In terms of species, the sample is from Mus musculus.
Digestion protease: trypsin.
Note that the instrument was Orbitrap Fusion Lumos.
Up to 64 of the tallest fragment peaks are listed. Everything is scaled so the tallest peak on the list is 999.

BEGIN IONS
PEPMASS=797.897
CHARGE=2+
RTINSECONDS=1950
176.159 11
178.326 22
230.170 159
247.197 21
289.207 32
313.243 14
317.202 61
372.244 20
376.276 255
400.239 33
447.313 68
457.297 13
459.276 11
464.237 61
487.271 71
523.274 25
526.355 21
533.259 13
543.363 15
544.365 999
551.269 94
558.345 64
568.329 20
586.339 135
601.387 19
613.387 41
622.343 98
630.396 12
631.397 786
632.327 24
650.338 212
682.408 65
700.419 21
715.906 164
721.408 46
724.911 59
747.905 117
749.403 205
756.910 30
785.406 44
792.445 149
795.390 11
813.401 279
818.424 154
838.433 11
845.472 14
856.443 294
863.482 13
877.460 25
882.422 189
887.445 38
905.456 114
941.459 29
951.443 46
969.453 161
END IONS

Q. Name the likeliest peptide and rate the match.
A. [TMT6plex]-SM[Oxidation]SVYC[Trioxidation]SPAK[TMT6plex] (confidence 90%)

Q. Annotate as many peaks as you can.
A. 376.276 = y1, 447.313 = y2, 544.365 = y3, 631.397 = y4, 317.202 = b1, 464.237 = b2, 551.269 = b3, 650.338 = b4, 813.401 = b5, 526.355 = y3-18, 613.387 = y4-18, 400.239 = b2-64, 487.271 = b3-64, 533.259 = b3-18, 586.339 = b4-64, 632.327 = b4-18, 749.403 = b5-64, 795.390 = b5-18, 289.207 = a1, 523.274 = a3, 622.343 = a4, 785.406 = a5, 230.170 = intact tag

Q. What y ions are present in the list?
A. y1, y2, y3 and y4.

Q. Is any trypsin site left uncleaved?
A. Missed sites: 0.